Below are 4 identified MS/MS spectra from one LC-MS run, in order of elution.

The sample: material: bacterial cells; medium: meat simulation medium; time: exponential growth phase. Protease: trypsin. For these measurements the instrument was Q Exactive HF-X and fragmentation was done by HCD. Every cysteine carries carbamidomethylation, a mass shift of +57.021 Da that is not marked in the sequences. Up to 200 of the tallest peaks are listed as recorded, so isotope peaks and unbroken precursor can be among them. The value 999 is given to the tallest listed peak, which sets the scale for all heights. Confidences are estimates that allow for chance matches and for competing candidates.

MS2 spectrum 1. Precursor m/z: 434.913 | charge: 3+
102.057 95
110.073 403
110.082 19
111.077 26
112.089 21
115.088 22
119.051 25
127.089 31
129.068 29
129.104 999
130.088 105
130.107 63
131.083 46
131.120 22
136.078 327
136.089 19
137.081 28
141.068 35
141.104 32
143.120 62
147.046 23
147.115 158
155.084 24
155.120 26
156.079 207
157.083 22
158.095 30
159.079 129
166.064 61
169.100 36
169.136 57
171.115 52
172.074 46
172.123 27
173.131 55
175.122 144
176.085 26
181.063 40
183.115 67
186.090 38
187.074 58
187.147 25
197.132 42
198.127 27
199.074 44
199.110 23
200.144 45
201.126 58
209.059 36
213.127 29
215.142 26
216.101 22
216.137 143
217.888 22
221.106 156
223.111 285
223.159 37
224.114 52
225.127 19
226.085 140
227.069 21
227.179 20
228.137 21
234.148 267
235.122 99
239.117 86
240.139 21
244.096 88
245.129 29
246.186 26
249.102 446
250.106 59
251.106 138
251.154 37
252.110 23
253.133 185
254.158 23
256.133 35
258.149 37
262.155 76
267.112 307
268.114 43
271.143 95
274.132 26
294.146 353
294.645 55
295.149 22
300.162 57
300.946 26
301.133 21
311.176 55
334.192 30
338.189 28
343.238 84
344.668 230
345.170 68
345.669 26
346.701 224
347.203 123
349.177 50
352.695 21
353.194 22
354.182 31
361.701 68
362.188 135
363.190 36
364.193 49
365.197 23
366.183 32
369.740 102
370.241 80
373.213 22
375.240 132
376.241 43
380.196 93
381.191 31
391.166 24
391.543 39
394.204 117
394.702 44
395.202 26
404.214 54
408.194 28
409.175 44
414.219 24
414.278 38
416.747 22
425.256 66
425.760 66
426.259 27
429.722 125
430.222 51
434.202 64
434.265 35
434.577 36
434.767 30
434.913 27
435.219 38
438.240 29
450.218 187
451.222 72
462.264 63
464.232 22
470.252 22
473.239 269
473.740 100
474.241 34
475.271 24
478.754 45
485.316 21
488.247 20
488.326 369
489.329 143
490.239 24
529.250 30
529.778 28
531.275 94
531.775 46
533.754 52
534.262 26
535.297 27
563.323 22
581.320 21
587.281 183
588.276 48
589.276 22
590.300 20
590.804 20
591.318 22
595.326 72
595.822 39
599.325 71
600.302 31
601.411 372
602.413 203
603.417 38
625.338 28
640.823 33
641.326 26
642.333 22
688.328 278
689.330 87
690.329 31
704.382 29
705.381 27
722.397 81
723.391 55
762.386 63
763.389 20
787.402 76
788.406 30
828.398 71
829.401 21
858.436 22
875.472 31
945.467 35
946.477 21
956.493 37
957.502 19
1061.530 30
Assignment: IKGELYHLDSK
Estimated probability: 99%
PTMs: none
Share of listed intensity explained: 24%
Assigned peaks:
  102.057 imm(E)
  110.073 imm(H)
  111.077 imm(H) 13C
  129.104 y(1)-H2O
  130.088 y(1)-NH3
  130.107 y(1)-H2O 13C
  136.078 imm(Y)
  137.081 imm(Y) 13C
  141.104 b(3)-H2O(2+)
  147.115 y(1)
  216.137 y(2)-H2O
  234.148 y(2)
  300.162 y(5)(2+)
  349.177 y(3)
  429.722 y(7)-NH3(2+)
  430.222 y(7)-NH3(2+) 13C
  434.913 p(3+)
  438.240 y(7)(2+)
  462.264 y(4)
  531.275 y(9)(2+)
  531.775 y(9)(2+) 13C
  535.297 b(9)(2+)
  581.320 y(5)-H2O
  595.326 y(10)(2+)
  595.822 y(10)(2+) 13C
  599.325 y(5)
  762.386 y(6)
  763.389 y(6) 13C
  858.436 y(7)-NH3
  875.472 y(7)
  1061.530 y(9)
Likely co-fragmented peptide: EHILLSR (2+), giving y(1) 175.122, y(2) 262.155, b(2) 267.112, y(3) 375.240, b(3) 380.196, y(4) 488.326, y(5) 601.411

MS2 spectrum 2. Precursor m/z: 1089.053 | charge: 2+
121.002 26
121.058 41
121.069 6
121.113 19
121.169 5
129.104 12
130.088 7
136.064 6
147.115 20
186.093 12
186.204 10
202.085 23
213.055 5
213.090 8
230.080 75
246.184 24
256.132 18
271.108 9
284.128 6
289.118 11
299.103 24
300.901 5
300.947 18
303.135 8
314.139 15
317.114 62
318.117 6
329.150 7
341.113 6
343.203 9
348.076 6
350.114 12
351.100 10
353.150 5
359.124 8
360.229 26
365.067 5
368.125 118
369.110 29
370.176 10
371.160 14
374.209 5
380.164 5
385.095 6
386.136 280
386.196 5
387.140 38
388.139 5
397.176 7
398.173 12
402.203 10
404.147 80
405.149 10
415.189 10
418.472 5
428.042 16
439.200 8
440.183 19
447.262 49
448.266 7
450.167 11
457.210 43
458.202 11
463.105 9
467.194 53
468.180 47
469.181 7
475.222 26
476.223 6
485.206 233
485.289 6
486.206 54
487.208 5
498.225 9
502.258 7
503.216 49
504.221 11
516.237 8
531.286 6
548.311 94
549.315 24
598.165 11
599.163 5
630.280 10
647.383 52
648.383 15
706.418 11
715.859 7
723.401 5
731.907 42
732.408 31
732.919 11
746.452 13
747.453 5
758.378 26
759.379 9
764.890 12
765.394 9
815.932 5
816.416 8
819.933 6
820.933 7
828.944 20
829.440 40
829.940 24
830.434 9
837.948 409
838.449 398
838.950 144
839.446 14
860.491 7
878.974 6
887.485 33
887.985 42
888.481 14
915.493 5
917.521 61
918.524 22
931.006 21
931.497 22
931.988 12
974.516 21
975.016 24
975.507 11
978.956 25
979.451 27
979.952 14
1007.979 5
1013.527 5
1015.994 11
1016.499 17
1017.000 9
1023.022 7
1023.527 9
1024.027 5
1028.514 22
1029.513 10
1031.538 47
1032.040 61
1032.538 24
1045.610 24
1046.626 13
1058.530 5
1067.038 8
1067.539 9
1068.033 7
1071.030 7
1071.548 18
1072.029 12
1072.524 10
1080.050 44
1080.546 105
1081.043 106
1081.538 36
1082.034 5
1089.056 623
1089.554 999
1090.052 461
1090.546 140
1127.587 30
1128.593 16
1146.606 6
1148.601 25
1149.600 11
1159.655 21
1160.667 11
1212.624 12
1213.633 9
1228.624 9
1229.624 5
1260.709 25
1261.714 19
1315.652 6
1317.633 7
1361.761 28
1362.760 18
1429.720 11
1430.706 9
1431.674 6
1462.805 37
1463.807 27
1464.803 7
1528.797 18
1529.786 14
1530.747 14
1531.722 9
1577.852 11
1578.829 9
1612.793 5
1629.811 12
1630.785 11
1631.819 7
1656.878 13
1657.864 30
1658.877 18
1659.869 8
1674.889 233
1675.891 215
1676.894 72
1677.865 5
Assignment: DNSSVPDTTTNKGNVVTSNVK
Estimated probability: 99%
PTMs: none
Share of listed intensity explained: 82%
Assigned peaks:
  129.104 y(1)-H2O
  130.088 y(1)-NH3
  147.115 y(1)
  202.085 a(2)
  213.055 b(2)-NH3
  213.090 internal PD
  230.080 b(2)
  246.184 y(2)
  289.118 a(3)
  299.103 b(3)-H2O
  303.135 internal TSN
  314.139 internal PDT
  317.114 b(3)
  318.117 b(3) 13C
  343.203 y(3)-NH3
  360.229 y(3)
  386.136 b(4)-H2O
  387.140 b(4)-H2O 13C
  402.203 internal VTSN
  404.147 b(4)
  405.149 b(4) 13C
  415.189 internal PDTT
  447.262 y(4)
  448.266 y(4) 13C
  475.222 a(5)
  476.223 a(5) 13C
  485.206 b(5)-H2O
  486.206 b(5)-H2O 13C
  487.208 b(5)-H2O 13C2
  503.216 b(5)
  504.221 b(5) 13C
  516.237 internal PDTTT
  531.286 y(5)-NH3
  548.311 y(5)
  549.315 y(5) 13C
  630.280 internal PDTTTN
  647.383 y(6)
  648.383 y(6) 13C
  731.907 y(14)(2+)
  732.408 y(14)(2+) 13C
  746.452 y(7)
  747.453 y(7) 13C
  828.944 y(16)-H2O(2+)
  829.440 y(16)-NH3(2+)
  829.940 y(16)-NH3(2+) 13C
  830.434 y(16)-NH3(2+) 13C2
  837.948 y(16)(2+)
  838.449 y(16)(2+) 13C
  838.950 y(16)(2+) 13C2
  839.446 y(16)(2+) 13C3
  860.491 y(8)
  878.974 y(17)-NH3(2+)
  887.485 y(17)(2+)
  887.985 y(17)(2+) 13C
  888.481 y(17)(2+) 13C2
  917.521 y(9)
  918.524 y(9) 13C
  931.006 y(18)(2+)
  974.516 y(19)(2+)
  975.016 y(19)(2+) 13C
  1015.994 b(20)(2+)
  1016.499 b(20)(2+) 13C
  1017.000 b(20)(2+) 13C2
  1023.022 y(20)-NH3(2+)
  1023.527 y(20)-NH3(2+) 13C
  1024.027 y(20)-NH3(2+) 13C2
  1031.538 y(20)(2+)
  1032.040 y(20)(2+) 13C
  1032.538 y(20)(2+) 13C2
  1045.610 y(10)
  1080.050 p-H2O(2+)
  1080.546 p-NH3(2+)
  1081.043 p-NH3(2+) 13C
  1081.538 p-NH3(2+) 13C2
  1082.034 p-NH3(2+) 13C3
  1089.056 p(2+)
  1089.554 p(2+) 13C
  1090.052 p(2+) 13C2
  1090.546 p(2+) 13C3
  1159.655 y(11)
  1160.667 y(11) 13C
  1260.709 y(12)
  1261.714 y(12) 13C
  1361.761 y(13)
  1362.760 y(13) 13C
  1462.805 y(14)
  1463.807 y(14) 13C
  1464.803 y(14) 13C2
  1656.878 y(16)-H2O
  1657.864 y(16)-NH3
  1658.877 y(16)-NH3 13C
  1659.869 y(16)-NH3 13C2
  1674.889 y(16)
  1675.891 y(16) 13C
  1676.894 y(16) 13C2

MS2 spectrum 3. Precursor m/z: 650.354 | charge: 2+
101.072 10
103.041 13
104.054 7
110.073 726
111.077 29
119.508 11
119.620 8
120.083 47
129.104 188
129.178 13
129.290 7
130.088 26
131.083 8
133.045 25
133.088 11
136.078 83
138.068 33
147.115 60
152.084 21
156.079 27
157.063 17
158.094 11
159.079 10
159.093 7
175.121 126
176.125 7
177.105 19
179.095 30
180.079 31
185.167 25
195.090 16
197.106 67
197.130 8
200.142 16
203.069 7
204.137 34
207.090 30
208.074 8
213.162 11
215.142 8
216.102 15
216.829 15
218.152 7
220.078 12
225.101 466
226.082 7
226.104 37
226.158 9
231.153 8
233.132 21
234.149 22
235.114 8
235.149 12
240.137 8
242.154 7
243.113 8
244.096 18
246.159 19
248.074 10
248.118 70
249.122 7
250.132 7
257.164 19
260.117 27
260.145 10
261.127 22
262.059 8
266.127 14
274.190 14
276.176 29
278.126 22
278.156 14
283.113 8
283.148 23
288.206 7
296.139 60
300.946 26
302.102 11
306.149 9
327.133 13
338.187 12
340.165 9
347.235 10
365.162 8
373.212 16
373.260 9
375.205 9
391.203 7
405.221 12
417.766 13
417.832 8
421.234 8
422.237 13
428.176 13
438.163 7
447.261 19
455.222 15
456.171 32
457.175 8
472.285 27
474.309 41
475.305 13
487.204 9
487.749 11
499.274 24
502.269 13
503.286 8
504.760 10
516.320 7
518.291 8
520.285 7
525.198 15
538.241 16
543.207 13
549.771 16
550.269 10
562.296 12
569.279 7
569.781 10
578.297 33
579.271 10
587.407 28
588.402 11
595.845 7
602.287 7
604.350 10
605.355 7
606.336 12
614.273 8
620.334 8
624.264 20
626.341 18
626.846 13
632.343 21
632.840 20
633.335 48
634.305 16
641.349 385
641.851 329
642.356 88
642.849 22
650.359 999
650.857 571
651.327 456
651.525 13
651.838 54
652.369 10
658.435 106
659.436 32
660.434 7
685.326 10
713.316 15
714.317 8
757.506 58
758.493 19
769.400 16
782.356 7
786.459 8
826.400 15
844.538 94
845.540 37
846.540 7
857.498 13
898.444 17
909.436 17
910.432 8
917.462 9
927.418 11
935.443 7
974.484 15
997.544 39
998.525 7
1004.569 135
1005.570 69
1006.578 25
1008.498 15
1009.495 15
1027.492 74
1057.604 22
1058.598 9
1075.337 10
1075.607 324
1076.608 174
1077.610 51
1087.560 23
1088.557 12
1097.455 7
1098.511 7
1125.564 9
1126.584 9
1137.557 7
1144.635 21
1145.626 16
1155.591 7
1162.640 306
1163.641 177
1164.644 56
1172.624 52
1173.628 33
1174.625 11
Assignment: HSACSVALTVVR
Estimated probability: 99%
PTMs: only the fixed ones
Share of listed intensity explained: 68%
Assigned peaks:
  110.073 imm(H)
  111.077 imm(H) 13C
  131.083 internal SA-CO
  133.045 imm(C(cam))
  158.094 y(1)-NH3
  159.079 internal SA
  175.121 y(1)
  176.125 y(1) 13C
  197.106 a(2)
  197.130 internal LT-H2O
  207.090 b(2)-H2O
  215.142 internal LT
  220.078 internal CS-CO
  225.101 b(2)
  226.104 b(2) 13C
  248.074 internal CS
  257.164 y(2)-NH3
  274.190 y(2)
  278.126 b(3)-H2O
  296.139 b(3)
  373.260 y(3)
  428.176 a(4)
  438.163 b(4)-H2O
  455.222 b(9)-H2O(2+)
  456.171 b(4)
  457.175 b(4) 13C
  474.309 y(4)
  504.760 b(10)-H2O(2+)
  525.198 b(5)-H2O
  543.207 b(5)
  624.264 b(6)-H2O
  641.349 p-H2O(2+)
  641.851 p-H2O(2+) 13C
  642.356 p-H2O(2+) 13C2
  650.359 p(2+)
  650.857 p(2+) 13C
  658.435 y(6)
  659.436 y(6) 13C
  660.434 y(6) 13C2
  713.316 b(7)
  714.317 b(7) 13C
  757.506 y(7)
  826.400 b(8)
  844.538 y(8)
  845.540 y(8) 13C
  846.540 y(8) 13C2
  909.436 b(9)-H2O
  910.432 b(9)-H2O 13C
  1004.569 y(9)
  1005.570 y(9) 13C
  1006.578 y(9) 13C2
  1008.498 b(10)-H2O
  1009.495 b(10)-H2O 13C
  1057.604 y(10)-H2O
  1058.598 y(10)-H2O 13C
  1075.607 y(10)
  1076.608 y(10) 13C
  1077.610 y(10) 13C2
  1144.635 y(11)-H2O
  1162.640 y(11)
  1163.641 y(11) 13C
  1164.644 y(11) 13C2

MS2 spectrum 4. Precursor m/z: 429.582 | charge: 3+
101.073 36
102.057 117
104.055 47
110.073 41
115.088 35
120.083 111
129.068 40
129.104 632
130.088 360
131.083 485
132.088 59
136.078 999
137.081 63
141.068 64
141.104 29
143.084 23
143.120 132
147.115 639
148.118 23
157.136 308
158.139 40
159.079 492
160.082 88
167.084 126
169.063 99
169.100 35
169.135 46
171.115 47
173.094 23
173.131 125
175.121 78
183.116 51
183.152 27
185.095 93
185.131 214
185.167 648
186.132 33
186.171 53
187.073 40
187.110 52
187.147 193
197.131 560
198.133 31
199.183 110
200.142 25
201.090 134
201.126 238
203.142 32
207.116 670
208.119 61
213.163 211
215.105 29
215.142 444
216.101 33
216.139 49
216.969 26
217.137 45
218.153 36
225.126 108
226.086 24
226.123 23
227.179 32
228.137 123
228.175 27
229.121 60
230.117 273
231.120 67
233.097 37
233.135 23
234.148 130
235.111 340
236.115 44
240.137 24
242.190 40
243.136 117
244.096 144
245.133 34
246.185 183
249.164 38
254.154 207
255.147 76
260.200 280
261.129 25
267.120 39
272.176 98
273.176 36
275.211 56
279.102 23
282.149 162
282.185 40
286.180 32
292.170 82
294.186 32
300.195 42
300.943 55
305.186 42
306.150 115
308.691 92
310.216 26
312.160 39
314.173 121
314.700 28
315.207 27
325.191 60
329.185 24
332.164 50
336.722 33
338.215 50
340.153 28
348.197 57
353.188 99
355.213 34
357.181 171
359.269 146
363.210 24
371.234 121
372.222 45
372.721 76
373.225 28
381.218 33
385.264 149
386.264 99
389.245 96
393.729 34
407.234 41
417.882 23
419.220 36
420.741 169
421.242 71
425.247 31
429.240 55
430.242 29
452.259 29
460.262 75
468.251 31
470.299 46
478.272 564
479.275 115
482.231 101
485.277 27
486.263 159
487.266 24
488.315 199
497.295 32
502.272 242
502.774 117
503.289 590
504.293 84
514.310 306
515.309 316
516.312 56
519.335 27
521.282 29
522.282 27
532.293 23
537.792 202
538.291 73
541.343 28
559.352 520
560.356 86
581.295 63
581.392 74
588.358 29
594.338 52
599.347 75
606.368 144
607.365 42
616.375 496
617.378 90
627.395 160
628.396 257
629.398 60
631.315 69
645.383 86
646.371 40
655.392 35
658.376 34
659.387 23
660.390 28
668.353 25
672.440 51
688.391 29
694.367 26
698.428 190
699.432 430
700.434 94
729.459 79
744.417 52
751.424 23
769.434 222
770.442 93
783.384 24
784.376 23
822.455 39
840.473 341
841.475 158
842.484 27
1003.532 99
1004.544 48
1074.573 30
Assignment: VLAYAYKPFSK
Estimated probability: 99%
PTMs: none
Share of listed intensity explained: 31%
Assigned peaks:
  120.083 imm(F)
  129.104 y(1)-H2O
  130.088 y(1)-NH3
  136.078 imm(Y)
  137.081 imm(Y) 13C
  147.115 y(1)
  148.118 y(1) 13C
  185.167 a(2)
  186.171 a(2) 13C
  213.163 b(2)
  216.139 y(2)-H2O
  234.148 y(2)
  306.150 internal AYA
  332.164 internal PFS
  348.197 internal LAY
  363.210 y(3)-H2O
  381.218 y(3)
  420.741 y(7)(2+)
  421.242 y(7)(2+) 13C
  460.262 y(4)-H2O
  478.272 y(4)
  479.275 y(4) 13C
  502.272 y(8)(2+)
  502.774 y(8)(2+) 13C
  537.792 y(9)(2+)
  538.291 y(9)(2+) 13C
  588.358 y(5)-H2O
  594.338 y(10)(2+)
  606.368 y(5)
  751.424 y(6)-H2O
  769.434 y(6)
  770.442 y(6) 13C
  822.455 y(7)-H2O
  840.473 y(7)
  841.475 y(7) 13C
  842.484 y(7) 13C2
  1003.532 y(8)
  1004.544 y(8) 13C
  1074.573 y(9)
Likely co-fragmented peptide: SAALELPR (2+), giving b(2) 159.079, y(1) 175.121, b(3) 230.117, y(2) 272.176, y(3) 385.264, y(5) 627.395, y(6) 698.428